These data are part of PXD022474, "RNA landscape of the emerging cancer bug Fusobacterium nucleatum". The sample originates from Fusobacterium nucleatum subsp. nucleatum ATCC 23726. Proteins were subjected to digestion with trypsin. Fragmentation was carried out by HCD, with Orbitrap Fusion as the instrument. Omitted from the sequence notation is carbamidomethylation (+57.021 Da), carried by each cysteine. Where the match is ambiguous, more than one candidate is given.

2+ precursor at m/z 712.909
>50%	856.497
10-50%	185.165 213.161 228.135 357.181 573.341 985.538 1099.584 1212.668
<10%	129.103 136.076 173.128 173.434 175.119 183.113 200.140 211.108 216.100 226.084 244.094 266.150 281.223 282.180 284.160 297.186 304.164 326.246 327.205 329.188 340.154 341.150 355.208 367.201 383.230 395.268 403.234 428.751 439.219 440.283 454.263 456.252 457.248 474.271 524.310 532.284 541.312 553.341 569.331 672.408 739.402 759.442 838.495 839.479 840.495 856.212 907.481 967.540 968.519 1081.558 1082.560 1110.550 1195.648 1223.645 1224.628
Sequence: IVLNEPSVVAVER
Match confidence: very high
Modified residues: none
Calculated monoisotopic mass: 1423.8035 Da
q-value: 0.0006
Protein's organism: Fusobacterium nucleatum
Measured neutral mass: 1423.803 Da
Order not shown by the fragments: I1-V2
Matched peaks:
175.12 y1
185.17 a2
200.14 internal-LN-CO
213.16 b2
216.10 internal-NE-CO
226.08 internal-NE-H2O
228.14 internal-LN
244.09 internal-NE
304.16 y2
326.25 b3
327.21 internal-VLN
341.15 internal-NEP
357.18 internal-LNE
383.23 internal-PSVV
403.23 y3
428.75 y8++
456.25 internal-VLNE
457.25 y4-NH3
474.27 y4
553.34 internal-PSVVAV
569.33 b5
573.34 y5
672.41 y6
759.44 y7
856.50 y8
968.52 y9-NH3
985.54 y9
1082.56 y10-NH3
1099.58 y10
1195.65 y11-NH3
1212.67 y11